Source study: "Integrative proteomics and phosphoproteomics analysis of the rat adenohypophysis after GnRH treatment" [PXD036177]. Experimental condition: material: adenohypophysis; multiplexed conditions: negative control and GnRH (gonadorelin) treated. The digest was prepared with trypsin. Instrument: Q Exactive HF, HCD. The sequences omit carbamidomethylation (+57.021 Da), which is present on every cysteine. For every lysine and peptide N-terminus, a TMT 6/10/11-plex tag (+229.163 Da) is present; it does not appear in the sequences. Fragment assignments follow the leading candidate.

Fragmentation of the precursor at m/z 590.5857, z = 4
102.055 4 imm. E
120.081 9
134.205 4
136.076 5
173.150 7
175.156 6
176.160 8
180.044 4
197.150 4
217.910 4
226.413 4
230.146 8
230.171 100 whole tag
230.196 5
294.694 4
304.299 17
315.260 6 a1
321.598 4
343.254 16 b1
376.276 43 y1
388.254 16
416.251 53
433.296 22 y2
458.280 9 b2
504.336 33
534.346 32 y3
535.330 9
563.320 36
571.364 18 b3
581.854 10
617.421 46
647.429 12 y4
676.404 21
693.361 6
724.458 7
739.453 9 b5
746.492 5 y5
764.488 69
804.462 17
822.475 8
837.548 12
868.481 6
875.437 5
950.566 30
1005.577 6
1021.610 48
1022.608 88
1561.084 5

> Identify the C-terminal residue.
K, lysine.

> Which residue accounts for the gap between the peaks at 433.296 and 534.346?
Difference 101.050, in line with threonine (T) (residue mass 101.048).

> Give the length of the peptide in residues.
It contains 18 residues.

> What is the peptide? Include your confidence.
#1 IDLPAENSNSETIVITGK: 99%

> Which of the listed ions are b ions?
b1, b2, b3 and b5.

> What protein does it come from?
Vigilin (Hdlbp, Q9Z1A6), residues 615 to 632.

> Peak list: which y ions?
y1, y2, y3, y4 and y5.

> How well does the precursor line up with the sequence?
Compared with the calculated m/z (590.5835), the error amounts to +3.8 ppm.